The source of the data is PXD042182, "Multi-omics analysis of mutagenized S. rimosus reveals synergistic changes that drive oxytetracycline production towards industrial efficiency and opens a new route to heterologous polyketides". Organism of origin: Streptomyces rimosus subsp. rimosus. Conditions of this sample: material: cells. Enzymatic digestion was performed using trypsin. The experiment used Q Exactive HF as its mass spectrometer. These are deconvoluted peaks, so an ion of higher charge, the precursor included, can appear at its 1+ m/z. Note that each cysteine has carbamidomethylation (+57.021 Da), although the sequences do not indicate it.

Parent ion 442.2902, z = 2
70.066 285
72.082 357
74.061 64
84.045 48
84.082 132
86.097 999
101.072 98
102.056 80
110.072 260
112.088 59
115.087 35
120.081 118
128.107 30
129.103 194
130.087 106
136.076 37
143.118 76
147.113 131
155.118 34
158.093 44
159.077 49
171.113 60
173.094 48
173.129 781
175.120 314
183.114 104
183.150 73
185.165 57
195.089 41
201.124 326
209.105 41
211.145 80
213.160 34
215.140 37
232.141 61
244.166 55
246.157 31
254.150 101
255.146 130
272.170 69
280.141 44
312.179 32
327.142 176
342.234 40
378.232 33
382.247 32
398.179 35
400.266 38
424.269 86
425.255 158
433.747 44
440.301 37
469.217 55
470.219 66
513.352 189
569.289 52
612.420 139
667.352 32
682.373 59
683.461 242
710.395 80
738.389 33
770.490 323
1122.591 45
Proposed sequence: ISAVLRPK (toss-up); LSAVLRPK (toss-up)
Leucine and isoleucine cannot be told apart here.
Identified fragments, taking the likeliest candidate: 86.097 = Imm-L/I, 173.129 = a2, 72.082 = Imm-V, 201.124 = b2, 770.490 = y7, 70.066 = Imm-P, 683.461 = y6, 129.103 = y1-H2O, 513.352 = y4, 612.420 = y5, 84.082 = Imm-K-NH3, 147.113 = y1, 130.087 = y1-NH3, 183.114 = b2-H2O, 254.150 = b3-H2O, 143.118 = internal-AV-CO, 171.113 = internal-AV, 112.088 = Imm-R-NH3, 185.165 = internal-VL-CO, 244.166 = y2, 159.077 = internal-SA, 342.234 = y6²⁺, 400.266 = y3, 440.301 = internal-AVLR, 213.160 = internal-VL